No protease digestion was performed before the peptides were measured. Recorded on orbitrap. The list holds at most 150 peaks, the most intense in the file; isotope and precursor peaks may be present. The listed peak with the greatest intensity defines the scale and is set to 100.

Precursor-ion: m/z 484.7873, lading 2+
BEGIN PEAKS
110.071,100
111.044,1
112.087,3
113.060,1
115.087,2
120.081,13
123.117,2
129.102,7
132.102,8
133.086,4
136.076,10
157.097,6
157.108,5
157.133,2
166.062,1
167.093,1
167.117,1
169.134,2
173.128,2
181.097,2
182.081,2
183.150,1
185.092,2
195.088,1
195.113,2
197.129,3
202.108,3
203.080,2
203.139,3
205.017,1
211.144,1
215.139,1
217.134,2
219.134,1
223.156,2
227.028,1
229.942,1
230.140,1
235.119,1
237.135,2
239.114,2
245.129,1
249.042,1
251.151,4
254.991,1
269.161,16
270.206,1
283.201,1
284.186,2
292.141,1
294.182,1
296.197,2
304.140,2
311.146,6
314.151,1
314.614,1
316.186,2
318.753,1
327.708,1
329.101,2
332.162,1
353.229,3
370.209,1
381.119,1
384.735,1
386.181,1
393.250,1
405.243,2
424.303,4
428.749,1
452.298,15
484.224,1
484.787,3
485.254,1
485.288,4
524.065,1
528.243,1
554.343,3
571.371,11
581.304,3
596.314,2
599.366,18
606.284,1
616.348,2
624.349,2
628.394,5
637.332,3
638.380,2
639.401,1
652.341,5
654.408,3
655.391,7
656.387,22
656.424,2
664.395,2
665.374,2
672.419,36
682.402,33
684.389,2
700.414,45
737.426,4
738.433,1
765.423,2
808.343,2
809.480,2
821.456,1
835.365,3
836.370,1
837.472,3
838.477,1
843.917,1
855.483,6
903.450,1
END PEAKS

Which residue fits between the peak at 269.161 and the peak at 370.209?
Measured gap 101.048 versus residue mass 101.048: a match to threonine (T).

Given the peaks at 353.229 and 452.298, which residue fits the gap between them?
Gap of 99.069 observed, consistent with residue mass 99.068 for valine (V).

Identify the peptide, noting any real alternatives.
RPVVFTHL
Assignment confidence: 98%
Lower-ranked matches: -

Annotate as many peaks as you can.
132.102: y1; 269.161: y2; 370.209: y3; 616.348: y5; 353.229: b3; 452.298: b4; 599.366: b5; 700.414: b6; 837.472: b7; 251.151: y2-H2O; 237.135: b2-NH3; 682.402: b6-H2O; 424.303: a4; 571.371: a5; 672.419: a6; 809.480: a7; 484.787: prec(2+); 169.134: PV-CO internal; 197.129: PV internal; 239.114: TH internal; 296.197: PVV internal; 386.181: FTH internal; 110.071: Imm-H; 112.087: Imm-R-NH3; 120.081: Imm-F; 838.477: b7 M+1

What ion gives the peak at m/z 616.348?
The signal at m/z 616.348 corresponds to y5, namely the last 5 residues (VFTHL), charge 1+.

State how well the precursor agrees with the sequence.
From the calculated m/z, 484.7874, an error of -0.3 ppm follows.